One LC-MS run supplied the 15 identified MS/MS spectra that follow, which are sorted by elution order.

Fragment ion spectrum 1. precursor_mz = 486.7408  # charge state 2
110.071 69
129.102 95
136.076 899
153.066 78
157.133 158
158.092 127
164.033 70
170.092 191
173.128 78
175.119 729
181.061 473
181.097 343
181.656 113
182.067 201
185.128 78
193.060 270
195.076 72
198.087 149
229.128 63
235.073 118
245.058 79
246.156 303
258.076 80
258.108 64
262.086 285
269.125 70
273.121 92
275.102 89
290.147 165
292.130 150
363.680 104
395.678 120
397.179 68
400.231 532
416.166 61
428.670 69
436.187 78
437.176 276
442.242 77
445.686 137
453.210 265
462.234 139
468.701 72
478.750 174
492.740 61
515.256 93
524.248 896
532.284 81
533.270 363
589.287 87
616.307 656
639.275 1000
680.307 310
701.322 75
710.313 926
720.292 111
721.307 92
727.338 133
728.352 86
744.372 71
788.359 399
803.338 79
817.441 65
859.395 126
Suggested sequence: LASGEDPQR
Confidence in the match: 0.99
Chemical formula: C39H65N13O16
Error: -0.2 ppm
Share of listed intensity explained: 17%
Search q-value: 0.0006
Organism: Mycobacterium tuberculosis
Precursor neutral mass: 971.467 Da
Peak identities:
- 157.133: a(2)
- 158.092: y(1)-NH3
- 175.119: y(1)
- 185.128: b(2)
- 400.231: y(3)
- 515.256: y(4)
- 701.322: y(6)
- 788.359: y(7)
- 859.395: y(8)
Another precursor seems to contribute: NM[+15.9949]ADAYDR (2+), giving b(2) 262.086, y(2) 290.147, y(3) 453.210, y(4) 524.248, y(5) 639.275, y(6) 710.313

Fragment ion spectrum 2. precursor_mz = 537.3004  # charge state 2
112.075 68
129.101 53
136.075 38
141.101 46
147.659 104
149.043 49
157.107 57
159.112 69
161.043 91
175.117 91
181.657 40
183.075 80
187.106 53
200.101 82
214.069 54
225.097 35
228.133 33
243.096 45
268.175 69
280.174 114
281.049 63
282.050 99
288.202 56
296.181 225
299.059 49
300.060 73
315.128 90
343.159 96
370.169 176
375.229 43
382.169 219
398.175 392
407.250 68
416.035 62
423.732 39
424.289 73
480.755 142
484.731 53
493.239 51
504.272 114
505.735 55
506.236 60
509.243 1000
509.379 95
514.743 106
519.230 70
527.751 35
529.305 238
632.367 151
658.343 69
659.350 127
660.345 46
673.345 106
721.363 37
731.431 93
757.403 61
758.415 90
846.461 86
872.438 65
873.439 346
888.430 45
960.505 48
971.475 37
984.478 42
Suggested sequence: LNDVKEISR
Confidence in the match: 0.90
Chemical formula: C45H80N14O16
Error: -1.3 ppm
Share of listed intensity explained: 15%
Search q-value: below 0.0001
Organism: Mycobacterium tuberculosis
Precursor neutral mass: 1072.586 Da
Peak identities:
- 157.107: y(1)-H2O
- 175.117: y(1)
- 228.133: b(2)
- 343.159: b(3)
- 375.229: y(3)
- 423.732: y(7)²⁺
- 480.755: y(8)²⁺
- 504.272: y(4)
- 632.367: y(5)
- 731.431: y(6)
- 846.461: y(7)
- 960.505: y(8)
Another precursor seems to contribute: AQDVEPSAVR (2+), giving b(2) 200.101, b(3) 315.128, y(5) 529.305, y(6) 658.343, y(8) 872.438

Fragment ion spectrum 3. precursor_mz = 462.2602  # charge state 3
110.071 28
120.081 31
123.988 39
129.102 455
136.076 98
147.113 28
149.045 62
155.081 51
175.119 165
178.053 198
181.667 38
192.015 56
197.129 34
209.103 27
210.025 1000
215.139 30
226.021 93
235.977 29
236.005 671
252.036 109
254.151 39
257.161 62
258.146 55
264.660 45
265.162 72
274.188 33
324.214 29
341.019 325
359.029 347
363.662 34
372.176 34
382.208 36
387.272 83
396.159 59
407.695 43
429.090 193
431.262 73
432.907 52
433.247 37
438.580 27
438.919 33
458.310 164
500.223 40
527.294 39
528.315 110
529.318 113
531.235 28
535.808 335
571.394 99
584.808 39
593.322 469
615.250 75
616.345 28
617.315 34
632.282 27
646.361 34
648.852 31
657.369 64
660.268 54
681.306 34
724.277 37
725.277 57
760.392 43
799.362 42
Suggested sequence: AKDNRNDLAIVR
Confidence in the match: 0.99
Chemical formula: C57H101N21O19
Error: +0.4 ppm
Share of listed intensity explained: 25%
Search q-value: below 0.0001
Organism: Mycobacterium tuberculosis
Precursor neutral mass: 1383.759 Da
Peak identities:
- 175.119: y(1)
- 257.161: y(2)-NH3
- 274.188: y(2)
- 387.272: y(3)
- 407.695: b(7)²⁺
- 438.580: y(11)³⁺
- 438.919: y(11)³⁺ 13C
- 458.310: y(4)
- 500.223: internal DNRN
- 527.294: y(9)-NH3²⁺
- 535.808: y(9)²⁺
- 571.394: y(5)
- 584.808: y(10)-NH3²⁺
- 593.322: y(10)²⁺
- 648.852: y(11)-NH3²⁺
- 657.369: y(11)²⁺

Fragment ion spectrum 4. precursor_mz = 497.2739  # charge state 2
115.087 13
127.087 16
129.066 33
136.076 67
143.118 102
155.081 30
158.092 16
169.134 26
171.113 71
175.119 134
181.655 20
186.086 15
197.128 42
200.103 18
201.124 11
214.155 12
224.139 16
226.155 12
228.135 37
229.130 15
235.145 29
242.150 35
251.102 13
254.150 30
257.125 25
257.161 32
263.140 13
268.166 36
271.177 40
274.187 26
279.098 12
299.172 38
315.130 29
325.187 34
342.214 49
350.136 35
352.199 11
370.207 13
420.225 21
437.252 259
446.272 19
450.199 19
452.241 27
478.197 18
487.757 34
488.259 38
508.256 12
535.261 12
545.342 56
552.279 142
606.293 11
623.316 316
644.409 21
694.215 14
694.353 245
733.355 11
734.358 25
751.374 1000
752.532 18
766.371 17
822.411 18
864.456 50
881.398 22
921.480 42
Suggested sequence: ADYVVTAVR
Confidence in the match: 0.90
Chemical formula: C44H72N12O14
Error: +4.2 ppm
Share of listed intensity explained: 11%
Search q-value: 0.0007
Organism: Mycobacterium tuberculosis
Precursor neutral mass: 992.533 Da
Peak identities:
- 136.076: Imm-Y
- 158.092: y(1)-NH3
- 175.119: y(1)
- 257.161: y(2)-NH3
- 274.187: y(2)
- 350.136: b(3)
- 446.272: y(4)
- 545.342: y(5)
- 644.409: y(6)

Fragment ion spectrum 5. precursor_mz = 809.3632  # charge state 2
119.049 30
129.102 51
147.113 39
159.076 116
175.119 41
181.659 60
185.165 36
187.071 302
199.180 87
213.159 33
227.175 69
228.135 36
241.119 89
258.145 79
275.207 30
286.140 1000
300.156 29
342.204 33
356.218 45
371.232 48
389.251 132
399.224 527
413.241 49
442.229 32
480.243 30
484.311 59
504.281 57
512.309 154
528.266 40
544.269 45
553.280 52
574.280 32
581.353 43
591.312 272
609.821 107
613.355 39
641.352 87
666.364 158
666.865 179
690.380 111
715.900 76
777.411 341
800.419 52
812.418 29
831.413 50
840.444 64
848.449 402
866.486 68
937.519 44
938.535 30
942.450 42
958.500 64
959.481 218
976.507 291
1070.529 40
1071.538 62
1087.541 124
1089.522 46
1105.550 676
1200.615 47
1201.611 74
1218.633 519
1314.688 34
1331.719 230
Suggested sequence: TSDDDM[+15.9949]AGLDLGHVR
Confidence in the match: 0.90
Chemical formula: C64H104N20O27S
Error: +1.1 ppm
Share of listed intensity explained: 2%
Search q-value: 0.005
Organism: Mycobacterium tuberculosis
Precursor neutral mass: 1616.712 Da
Peak identities:
- 175.119: y(1)
- 581.353: y(5)
- 866.486: y(8)
- 937.519: y(9)
Another precursor seems to contribute: DAVLLEQASVSDNKK (2+), giving y(1) 147.113, b(2) 187.071, y(2) 275.207, b(3) 286.140, y(3) 389.251, b(4) 399.224, y(4) 504.281, b(5) 512.309, y(5) 591.312, b(6) 641.352, y(6) 690.380, y(7) 777.411, b(8) 840.444, y(8) 848.449, y(9) 976.507, y(10) 1105.550, y(11) 1218.633, y(12) 1331.719

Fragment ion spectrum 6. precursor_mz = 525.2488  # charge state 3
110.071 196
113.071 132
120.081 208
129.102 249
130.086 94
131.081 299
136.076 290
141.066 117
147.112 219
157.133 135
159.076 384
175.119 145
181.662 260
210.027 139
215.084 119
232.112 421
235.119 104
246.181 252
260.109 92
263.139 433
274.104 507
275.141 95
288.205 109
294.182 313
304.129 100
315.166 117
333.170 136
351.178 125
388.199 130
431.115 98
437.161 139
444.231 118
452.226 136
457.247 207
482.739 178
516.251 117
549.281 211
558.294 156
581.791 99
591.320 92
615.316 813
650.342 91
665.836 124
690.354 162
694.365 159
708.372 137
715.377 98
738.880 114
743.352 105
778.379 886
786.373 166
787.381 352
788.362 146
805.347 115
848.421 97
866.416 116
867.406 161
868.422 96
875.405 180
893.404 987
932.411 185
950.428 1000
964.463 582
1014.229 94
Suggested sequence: C[+57.0215]VNVHPGFNPYNR
Confidence in the match: 0.99
Chemical formula: C69H100N22O19S
Error: -0.6 ppm
Share of listed intensity explained: 27%
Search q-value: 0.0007
Organism: Mycobacterium tuberculosis
Precursor neutral mass: 1572.725 Da
Peak identities:
- 110.071: Imm-H
- 120.081: Imm-F
- 136.076: Imm-Y
- 175.119: y(1)
- 232.112: a(2)
- 260.109: b(2)
- 275.141: y(4)²⁺
- 351.178: internal NVH
- 452.226: y(3)
- 482.739: y(8)²⁺
- 549.281: y(4)
- 867.406: y(7)
- 893.404: b(8)-H2O
- 964.463: y(8)
Another precursor seems to contribute: TGDYGTYFK (2+), giving y(1) 147.112, b(2) 159.076, b(3) 274.104, y(2) 294.182, y(3) 457.247, y(4) 558.294, y(5) 615.316, y(6) 778.379, y(8) 950.428

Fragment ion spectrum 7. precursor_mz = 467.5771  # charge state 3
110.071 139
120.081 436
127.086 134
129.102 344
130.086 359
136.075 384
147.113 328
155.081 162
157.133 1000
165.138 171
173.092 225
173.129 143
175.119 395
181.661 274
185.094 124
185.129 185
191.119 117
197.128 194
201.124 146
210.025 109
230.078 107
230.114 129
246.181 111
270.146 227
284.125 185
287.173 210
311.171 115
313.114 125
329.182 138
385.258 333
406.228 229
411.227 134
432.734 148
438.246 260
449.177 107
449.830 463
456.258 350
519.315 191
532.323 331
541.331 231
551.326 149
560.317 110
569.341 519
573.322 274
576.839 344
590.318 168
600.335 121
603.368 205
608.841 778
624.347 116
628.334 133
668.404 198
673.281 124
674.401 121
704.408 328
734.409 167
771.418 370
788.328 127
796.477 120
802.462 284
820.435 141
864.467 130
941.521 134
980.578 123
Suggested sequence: TTAADGLGYLGPHK
Confidence in the match: 0.90
Chemical formula: C62H97N17O20
Error: -0.1 ppm
Share of listed intensity explained: 18%
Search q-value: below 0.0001
Organism: Mycobacterium tuberculosis
Precursor neutral mass: 1399.709 Da
Peak identities:
- 110.071: Imm-H
- 129.102: y(1)-H2O
- 130.086: y(1)-NH3
- 136.075: Imm-Y
- 147.113: y(1)
- 185.094: b(2)-H2O
- 191.119: y(3)²⁺
- 438.246: y(4)
- 551.326: y(5)
- 771.418: y(7)
- 941.521: y(9)
Another precursor seems to contribute: VRAEIVNTLTASK (3+), giving y(4) 406.228, b(4) 456.258, y(5) 519.315, b(5) 569.341, b(6) 668.404, y(7) 734.409

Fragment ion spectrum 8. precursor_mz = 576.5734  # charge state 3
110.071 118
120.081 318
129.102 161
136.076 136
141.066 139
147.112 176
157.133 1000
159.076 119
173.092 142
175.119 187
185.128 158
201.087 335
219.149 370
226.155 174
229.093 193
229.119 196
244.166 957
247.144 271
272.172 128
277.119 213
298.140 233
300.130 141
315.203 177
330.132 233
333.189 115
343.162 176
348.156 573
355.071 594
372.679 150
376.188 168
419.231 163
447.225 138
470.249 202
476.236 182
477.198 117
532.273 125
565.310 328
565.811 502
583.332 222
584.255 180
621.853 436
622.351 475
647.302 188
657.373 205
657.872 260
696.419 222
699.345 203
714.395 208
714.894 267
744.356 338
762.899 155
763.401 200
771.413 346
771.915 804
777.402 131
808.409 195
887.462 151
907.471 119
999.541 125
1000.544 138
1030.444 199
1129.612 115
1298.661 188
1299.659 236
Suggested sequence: ADGWMHGGGDPDELDR
Confidence in the match: 0.90
Chemical formula: C71H102N22O27S
Error: -1.3 ppm
Share of listed intensity explained: 10%
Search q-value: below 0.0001
Organism: Mycobacterium tuberculosis
Precursor neutral mass: 1726.698 Da
Peak identities:
- 110.071: Imm-H
- 159.076: a(2)
- 175.119: y(1)
- 372.679: y(6)²⁺
- 532.273: y(4)
- 584.255: y(11)²⁺
- 647.302: y(5)
- 744.356: y(6)
- 1030.444: y(10)

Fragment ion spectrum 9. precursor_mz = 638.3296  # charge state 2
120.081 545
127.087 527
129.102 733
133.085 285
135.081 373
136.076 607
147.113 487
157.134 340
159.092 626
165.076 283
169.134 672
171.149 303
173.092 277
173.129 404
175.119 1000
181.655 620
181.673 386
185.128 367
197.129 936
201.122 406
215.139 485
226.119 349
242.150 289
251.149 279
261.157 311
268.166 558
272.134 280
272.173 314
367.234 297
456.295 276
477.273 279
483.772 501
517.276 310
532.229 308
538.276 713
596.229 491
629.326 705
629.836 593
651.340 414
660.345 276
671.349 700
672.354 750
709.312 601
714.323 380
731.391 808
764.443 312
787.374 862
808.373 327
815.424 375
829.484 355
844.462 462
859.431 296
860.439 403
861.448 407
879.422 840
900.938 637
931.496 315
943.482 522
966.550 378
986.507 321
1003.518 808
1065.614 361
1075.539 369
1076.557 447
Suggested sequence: VTPVAVIGM[+15.9949]GC[+57.0215]R
Confidence in the match: 0.99
Chemical formula: C53H94N16O16S2
Error: -2.2 ppm
Share of listed intensity explained: 22%
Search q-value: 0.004
Precursor neutral mass: 1274.645 Da
Peak identities:
- 173.129: a(2)
- 175.119: y(1)
- 201.122: b(2)
- 532.229: y(5)-CH4SO
- 538.276: y(10)²⁺
- 596.229: y(5)
- 629.326: p-H2O²⁺
- 709.312: y(6)
- 808.373: y(7)
- 815.424: y(8)-CH4SO
- 879.422: y(8)
- 1075.539: y(10)

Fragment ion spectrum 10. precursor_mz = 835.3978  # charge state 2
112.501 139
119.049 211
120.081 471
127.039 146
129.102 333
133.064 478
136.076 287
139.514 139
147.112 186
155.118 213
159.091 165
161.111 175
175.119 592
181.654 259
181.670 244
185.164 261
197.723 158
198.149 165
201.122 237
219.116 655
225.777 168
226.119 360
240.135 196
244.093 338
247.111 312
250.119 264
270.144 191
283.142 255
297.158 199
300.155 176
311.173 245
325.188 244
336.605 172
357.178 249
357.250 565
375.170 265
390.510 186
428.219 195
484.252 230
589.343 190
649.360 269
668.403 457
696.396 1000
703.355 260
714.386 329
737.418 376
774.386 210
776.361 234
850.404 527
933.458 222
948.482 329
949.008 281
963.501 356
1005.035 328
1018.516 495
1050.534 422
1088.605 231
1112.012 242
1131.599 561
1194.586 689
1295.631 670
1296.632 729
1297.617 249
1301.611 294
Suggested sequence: M[+15.9949]VQTGSSLSDLASAMR
Confidence in the match: 0.90
Chemical formula: C66H116N20O26S2
Error: -0.0 ppm
Share of listed intensity explained: 28%
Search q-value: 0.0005
Organism: Mycobacterium tuberculosis
Precursor neutral mass: 1668.781 Da
Peak identities:
- 175.119: y(1)
- 219.116: a(2)
- 247.111: b(2)
- 300.155: internal DLA
- 311.173: b(3)-CH4SO
- 375.170: b(3)
- 850.404: y(8)
- 963.501: y(9)
- 1050.534: y(10)
- 1194.586: y(12)
- 1295.631: y(13)
- 1296.632: y(13) 13C

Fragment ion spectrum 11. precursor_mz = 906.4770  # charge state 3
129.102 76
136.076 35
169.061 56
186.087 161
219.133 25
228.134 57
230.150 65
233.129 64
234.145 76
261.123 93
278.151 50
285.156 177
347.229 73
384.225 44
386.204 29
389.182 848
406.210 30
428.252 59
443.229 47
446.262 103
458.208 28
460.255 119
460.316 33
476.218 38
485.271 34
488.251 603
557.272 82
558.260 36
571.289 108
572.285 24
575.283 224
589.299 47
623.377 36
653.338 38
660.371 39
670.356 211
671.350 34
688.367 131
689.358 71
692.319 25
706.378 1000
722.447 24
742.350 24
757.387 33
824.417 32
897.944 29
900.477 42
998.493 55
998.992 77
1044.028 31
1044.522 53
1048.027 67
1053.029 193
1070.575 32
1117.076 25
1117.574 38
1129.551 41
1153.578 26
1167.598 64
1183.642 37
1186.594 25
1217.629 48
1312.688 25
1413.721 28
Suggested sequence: GQVVTKPGTTTPHTEFEGQVYILSK
Confidence in the match: 0.99
Chemical formula: C122H193N31O39
Error: +0.7 ppm
Share of listed intensity explained: 28%
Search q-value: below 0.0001
Organism: Mycobacterium tuberculosis
Precursor neutral mass: 2716.409 Da
Peak identities:
- 129.102: y(1)-H2O
- 136.076: Imm-Y
- 169.061: b(2)-NH3
- 186.087: b(2)
- 234.145: y(2)
- 285.156: b(3)
- 347.229: y(3)
- 384.225: b(4)
- 428.252: internal QVVT
- 460.316: y(4)
- 485.271: b(5)
- 623.377: y(5)
- 722.447: y(6)
- 824.417: y(14)²⁺
- 900.477: p-H2O³⁺
- 998.493: b(19)²⁺
- 998.992: b(19)²⁺ 13C
- 1044.028: y(19)-H2O²⁺
- 1044.522: y(19)-NH3²⁺
- 1048.027: b(20)²⁺
- 1053.029: y(19)²⁺
- 1070.575: b(11)
- 1117.076: y(20)²⁺
- 1117.574: y(20)²⁺ 13C
- 1129.551: b(21)²⁺
- 1167.598: y(21)²⁺
- 1183.642: y(10)
- 1312.688: y(11)
- 1413.721: y(12)

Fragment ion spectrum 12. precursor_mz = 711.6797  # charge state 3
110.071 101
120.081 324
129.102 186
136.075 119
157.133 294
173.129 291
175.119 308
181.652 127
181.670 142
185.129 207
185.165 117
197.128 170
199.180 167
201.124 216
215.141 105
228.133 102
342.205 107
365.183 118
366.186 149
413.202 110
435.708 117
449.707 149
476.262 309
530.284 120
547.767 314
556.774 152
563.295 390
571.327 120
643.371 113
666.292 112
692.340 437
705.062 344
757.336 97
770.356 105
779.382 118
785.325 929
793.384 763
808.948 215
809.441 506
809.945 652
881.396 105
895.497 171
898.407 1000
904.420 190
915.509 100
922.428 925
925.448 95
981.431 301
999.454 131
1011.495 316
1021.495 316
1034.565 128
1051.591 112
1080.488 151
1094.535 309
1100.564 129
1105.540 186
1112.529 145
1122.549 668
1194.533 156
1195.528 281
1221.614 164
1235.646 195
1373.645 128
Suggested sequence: AGHFENEIITVETESGPFR
Confidence in the match: 0.99
Chemical formula: C94H141N25O32
Error: -0.1 ppm
Share of listed intensity explained: 57%
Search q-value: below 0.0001
Organism: Mycobacterium tuberculosis
Precursor neutral mass: 2132.017 Da
Peak identities:
- 110.071: Imm-H
- 120.081: Imm-F
- 173.129: internal TV-CO
- 175.119: y(1)
- 197.128: internal IT-H2O
- 201.124: internal TV
- 215.141: internal IT
- 449.707: b(8)²⁺
- 476.262: y(4)
- 547.767: b(10)-H2O²⁺
- 556.774: b(10)²⁺
- 563.295: y(5)
- 692.340: y(6)
- 785.325: b(7)
- 793.384: y(7)
- 898.407: b(8)
- 904.420: y(8)-H2O
- 922.428: y(8)
- 925.448: y(16)-H2O²⁺
- 1011.495: b(9)
- 1021.495: y(9)
- 1094.535: b(10)-H2O
- 1112.529: b(10)
- 1122.549: y(10)
- 1235.646: y(11)

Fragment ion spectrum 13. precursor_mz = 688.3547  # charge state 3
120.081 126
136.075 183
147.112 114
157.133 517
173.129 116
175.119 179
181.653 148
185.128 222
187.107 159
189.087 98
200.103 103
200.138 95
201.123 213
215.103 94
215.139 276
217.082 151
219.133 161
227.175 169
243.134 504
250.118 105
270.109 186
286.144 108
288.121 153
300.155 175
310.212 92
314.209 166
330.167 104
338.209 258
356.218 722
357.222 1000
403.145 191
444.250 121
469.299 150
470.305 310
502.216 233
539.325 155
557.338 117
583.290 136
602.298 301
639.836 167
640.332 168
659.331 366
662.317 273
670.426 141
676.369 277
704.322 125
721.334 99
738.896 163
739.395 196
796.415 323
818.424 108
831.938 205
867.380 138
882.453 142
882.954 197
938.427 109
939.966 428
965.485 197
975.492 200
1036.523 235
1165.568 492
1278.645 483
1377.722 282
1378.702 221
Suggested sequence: LADTADVVLEAFRPGTMEK
Confidence in the match: 0.99
Chemical formula: C90H147N23O30S
Error: +0.9 ppm
Share of listed intensity explained: 42%
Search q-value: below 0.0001
Organism: Mycobacterium tuberculosis
Precursor neutral mass: 2062.042 Da
Peak identities:
- 120.081: Imm-F
- 147.112: y(1)
- 157.133: a(2)
- 185.128: b(2)
- 270.109: internal ADT-H2O
- 288.121: internal ADT
- 300.155: b(3)
- 403.145: internal DTAD
- 583.290: y(10)²⁺
- 639.836: y(11)²⁺
- 662.317: y(6)
- 738.896: y(13)²⁺
- 739.395: y(13)²⁺ 13C
- 796.415: y(14)²⁺
- 818.424: y(7)
- 831.938: y(15)²⁺
- 882.453: y(16)²⁺
- 882.954: y(16)²⁺ 13C
- 939.966: y(17)²⁺
- 965.485: y(8)
- 975.492: y(18)²⁺
- 1036.523: y(9)
- 1165.568: y(10)
- 1278.645: y(11)
- 1377.722: y(12)

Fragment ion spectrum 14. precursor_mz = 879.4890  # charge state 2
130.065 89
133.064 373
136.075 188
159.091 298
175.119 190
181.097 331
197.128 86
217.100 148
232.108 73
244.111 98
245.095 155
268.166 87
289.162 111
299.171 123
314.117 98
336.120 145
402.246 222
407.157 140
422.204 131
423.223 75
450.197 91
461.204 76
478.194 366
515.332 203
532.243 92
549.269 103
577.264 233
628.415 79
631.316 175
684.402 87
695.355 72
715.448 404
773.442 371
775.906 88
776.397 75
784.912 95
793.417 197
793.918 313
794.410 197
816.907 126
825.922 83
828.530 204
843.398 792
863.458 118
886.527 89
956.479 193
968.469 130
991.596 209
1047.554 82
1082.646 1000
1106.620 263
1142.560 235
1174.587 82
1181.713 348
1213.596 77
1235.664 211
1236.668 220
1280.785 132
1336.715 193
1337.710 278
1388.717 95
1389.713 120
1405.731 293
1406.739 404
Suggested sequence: DGYAAVVPVLPLSDTIK
Confidence in the match: 0.90
Chemical formula: C81H132N18O25
Error: +1.3 ppm
Share of listed intensity explained: 26%
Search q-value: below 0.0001
Organism: Mycobacterium tuberculosis
Precursor neutral mass: 1756.963 Da
Peak identities:
- 136.075: Imm-Y
- 336.120: b(3)
- 407.157: b(4)
- 450.197: a(5)
- 478.194: b(5)
- 549.269: a(6)
- 577.264: b(6)
- 773.442: y(7)
- 886.527: y(8)
- 1082.646: y(10)
- 1181.713: y(11)
- 1280.785: y(12)

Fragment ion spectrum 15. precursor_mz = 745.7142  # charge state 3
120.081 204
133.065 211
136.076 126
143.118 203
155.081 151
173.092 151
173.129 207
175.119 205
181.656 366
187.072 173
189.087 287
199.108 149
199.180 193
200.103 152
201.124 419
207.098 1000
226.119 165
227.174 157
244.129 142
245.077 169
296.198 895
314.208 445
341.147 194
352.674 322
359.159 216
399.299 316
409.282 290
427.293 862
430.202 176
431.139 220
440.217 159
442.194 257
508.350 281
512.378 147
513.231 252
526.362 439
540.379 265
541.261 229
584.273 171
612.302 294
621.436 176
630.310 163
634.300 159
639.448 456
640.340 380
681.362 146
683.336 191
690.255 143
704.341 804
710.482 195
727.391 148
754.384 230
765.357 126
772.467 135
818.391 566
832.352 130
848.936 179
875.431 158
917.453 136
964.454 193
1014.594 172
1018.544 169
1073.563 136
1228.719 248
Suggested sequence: ISLILVADEDSTAAATDAATVTS
Confidence in the match: 0.90
Chemical formula: C94H159N23O39
Error: +1.9 ppm
Share of listed intensity explained: 44%
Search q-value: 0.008
Organism: Mycobacterium tuberculosis
Precursor neutral mass: 2234.121 Da
Peak identities:
- 173.129: a(2)
- 189.087: y(2)-H2O
- 201.124: b(2)
- 207.098: y(2)
- 226.119: internal TAA-H2O
- 244.129: internal TAA
- 296.198: b(3)-H2O
- 314.208: b(3)
- 359.159: internal AATD
- 399.299: a(4)
- 409.282: b(4)-H2O
- 427.293: b(4)
- 431.139: internal ADED
- 512.378: a(5)
- 540.379: b(5)
- 621.436: b(6)-H2O
- 639.448: b(6)
- 710.482: b(7)
- 765.357: y(8)
- 818.391: y(9)-H2O

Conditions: This sample is of Mycobacterium tuberculosis H37Rv origin. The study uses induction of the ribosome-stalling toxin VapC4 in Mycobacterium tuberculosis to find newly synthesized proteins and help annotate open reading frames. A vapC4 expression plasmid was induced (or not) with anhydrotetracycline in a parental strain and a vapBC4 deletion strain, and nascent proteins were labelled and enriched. The proteins had been digested by trypsin. Spectrometer: Orbitrap Eclipse.